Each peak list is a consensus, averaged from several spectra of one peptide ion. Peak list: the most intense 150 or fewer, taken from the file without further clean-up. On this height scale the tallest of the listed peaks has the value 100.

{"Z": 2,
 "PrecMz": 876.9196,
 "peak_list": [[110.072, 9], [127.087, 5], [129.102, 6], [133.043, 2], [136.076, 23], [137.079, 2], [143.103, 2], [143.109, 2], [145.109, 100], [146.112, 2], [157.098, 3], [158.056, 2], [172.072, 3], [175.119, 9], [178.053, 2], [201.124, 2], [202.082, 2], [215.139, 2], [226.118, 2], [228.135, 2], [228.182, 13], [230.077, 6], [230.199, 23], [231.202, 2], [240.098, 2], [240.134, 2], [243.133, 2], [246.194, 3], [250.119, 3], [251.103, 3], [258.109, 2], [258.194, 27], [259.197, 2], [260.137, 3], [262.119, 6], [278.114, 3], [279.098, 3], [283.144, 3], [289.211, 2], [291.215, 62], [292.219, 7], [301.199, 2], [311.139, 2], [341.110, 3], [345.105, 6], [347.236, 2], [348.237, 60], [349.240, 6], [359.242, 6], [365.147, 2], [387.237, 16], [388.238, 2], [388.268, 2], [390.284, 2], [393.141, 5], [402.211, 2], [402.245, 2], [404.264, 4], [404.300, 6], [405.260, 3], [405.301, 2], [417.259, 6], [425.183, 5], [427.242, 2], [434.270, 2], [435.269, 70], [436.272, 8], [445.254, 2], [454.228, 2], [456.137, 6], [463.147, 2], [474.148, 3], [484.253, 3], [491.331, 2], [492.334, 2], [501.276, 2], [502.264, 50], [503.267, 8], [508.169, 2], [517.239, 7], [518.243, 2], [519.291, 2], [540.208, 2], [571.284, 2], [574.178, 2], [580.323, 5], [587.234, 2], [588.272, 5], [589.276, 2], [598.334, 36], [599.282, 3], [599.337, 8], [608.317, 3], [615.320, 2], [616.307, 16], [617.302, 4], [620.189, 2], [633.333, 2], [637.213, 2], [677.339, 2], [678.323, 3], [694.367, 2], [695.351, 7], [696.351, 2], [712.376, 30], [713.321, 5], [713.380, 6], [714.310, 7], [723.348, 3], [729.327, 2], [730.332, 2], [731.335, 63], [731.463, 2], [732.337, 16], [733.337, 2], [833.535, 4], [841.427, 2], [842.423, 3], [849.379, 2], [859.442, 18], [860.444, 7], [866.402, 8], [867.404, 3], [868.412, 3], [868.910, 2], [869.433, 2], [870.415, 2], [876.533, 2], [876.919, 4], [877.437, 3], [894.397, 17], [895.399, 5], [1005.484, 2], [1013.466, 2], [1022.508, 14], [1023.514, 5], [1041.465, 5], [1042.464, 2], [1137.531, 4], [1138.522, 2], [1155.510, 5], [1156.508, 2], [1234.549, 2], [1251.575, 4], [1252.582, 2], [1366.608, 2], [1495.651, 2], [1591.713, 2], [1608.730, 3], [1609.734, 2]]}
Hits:
* [+144.1021]-LEDNDYFNYSGK[+144.1021], confident
Mods: an iTRAQ 4-plex tag on the N-terminus and an iTRAQ 4-plex tag on K12; Chemical formula: C73[13C]6H113N17[15N]2O26; Calculated monoisotopic mass: 1751.8246 Da; Bond coverage: 11 of 11; Order not shown by the fragments: none
Peak identities:
| m/z | ion |
|---|---|
| 291.22 | y1+ |
| 348.24 | y2+ |
| 435.27 | y3+ |
| 598.33 | y4+ |
| 712.38 | y5+ |
| 859.44 | y6+ |
| 1022.51 | y7+ |
| 1137.53 | y8+ |
| 1251.58 | y9+ |
| 1366.61 | y10+ |
| 1495.65 | y11+ |
| 258.19 | b1+ |
| 387.24 | b2+ |
| 502.26 | b3+ |
| 616.31 | b4+ |
| 731.34 | b5+ |
| 894.40 | b6+ |
| 1041.47 | b7+ |
| 1155.51 | b8+ |
| 417.26 | y3-H2O+ |
| 580.32 | y4-H2O+ |
| 694.37 | y5-H2O+ |
| 695.35 | y5-NH3+ |
| 841.43 | y6-H2O+ |
| 842.42 | y6-NH3+ |
| 1005.48 | y7-NH3+ |
| 1234.55 | y9-NH3+ |
| 484.25 | b3-H2O+ |
| 599.28 | b4-NH3+ |
| 713.32 | b5-H2O+ |
| 714.31 | b5-NH3+ |
| 230.20 | a1+ |
| 359.24 | a2+ |
| 866.40 | a6+ |
| 1013.47 | a7+ |
| 868.41 | precursor-NH3++ |
| 876.92 | precursor++ |
| 202.08 | internal-DN-CO |
| 230.08 | internal-DN |
| 250.12 | internal-NY-CO |
| 251.10 | internal-YS |
| 262.12 | internal-FN |
| 278.11 | internal-NY |
| 279.10 | internal-DY |
| 283.14 | internal-YF-CO |
| 311.14 | internal-YF |
| 345.11 | internal-DND |
| 365.15 | internal-NYS |
| 393.14 | internal-NDY |
| 425.18 | internal-YFN |
| 474.15 | internal-EDND |
| 508.17 | internal-DNDY |
| 540.21 | internal-NDYF |
| 136.08 | immonium Y |
| 145.11 | whole tag |
| 137.08 | immonium Y M+1 |
| 146.11 | whole tag M+1 |
| 231.20 | a1+ M+1 |
| 259.20 | b1+ M+1 |
| 292.22 | y1+ M+1 |
| 349.24 | y2+ M+1 |
| 388.24 | b2+ M+1 |
| 436.27 | y3+ M+1 |
| 503.27 | b3+ M+1 |
| 599.34 | y4+ M+1 |
| 617.30 | b4+ M+1 |
| 696.35 | y5-NH3+ M+1 |
| 713.38 | y5+ M+1 |
| 732.34 | b5+ M+1 |
| 733.34 | b5+ M+2 |
| 860.44 | y6+ M+1 |
| 867.40 | a6+ M+1 |
| 868.91 | precursor-NH3++ M+1 |
| 895.40 | b6+ M+1 |
| 1023.51 | y7+ M+1 |
| 1042.46 | b7+ M+1 |
| 1138.52 | y8+ M+1 |
| 1156.51 | b8+ M+1 |
| 1252.58 | y9+ M+1 |

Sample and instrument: The sample comes from Plasmodium falciparum. Tandem mass spectra were obtained by HCD.